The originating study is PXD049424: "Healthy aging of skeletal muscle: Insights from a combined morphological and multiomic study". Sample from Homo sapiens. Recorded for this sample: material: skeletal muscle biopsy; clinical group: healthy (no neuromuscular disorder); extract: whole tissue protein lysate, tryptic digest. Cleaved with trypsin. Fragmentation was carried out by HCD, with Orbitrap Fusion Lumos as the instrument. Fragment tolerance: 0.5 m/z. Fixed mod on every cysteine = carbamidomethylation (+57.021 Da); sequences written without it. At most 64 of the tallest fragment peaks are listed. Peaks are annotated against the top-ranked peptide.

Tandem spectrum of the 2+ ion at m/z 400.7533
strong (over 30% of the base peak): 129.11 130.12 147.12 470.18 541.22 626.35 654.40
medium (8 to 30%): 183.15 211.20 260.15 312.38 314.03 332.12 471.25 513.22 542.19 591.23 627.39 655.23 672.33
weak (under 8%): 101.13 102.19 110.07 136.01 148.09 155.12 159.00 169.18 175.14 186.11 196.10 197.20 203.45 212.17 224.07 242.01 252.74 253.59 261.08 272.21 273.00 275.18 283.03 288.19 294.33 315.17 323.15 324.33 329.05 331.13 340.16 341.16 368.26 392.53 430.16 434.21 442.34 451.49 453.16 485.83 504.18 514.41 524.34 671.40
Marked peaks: y1+ +K 147.12, y2+ +L 260.15, y3+ +A 331.13, y6+ +RIA 671.40, b4+ 470.18, b5+ +A 541.22, b6+ +L 654.40, y1-H2O+ 129.11, b4-NH3+ 453.16, b5-NH3+ 524.34, a5+ 513.22, b4+ iso1 471.25, b5+ iso1 542.19, b6+ iso1 655.23
Top hit: ERIAALK
Posterior probability: 0.55
Close rivals: QGKGVALK (confidence 0.05)
Another sequence also explains some of the peaks.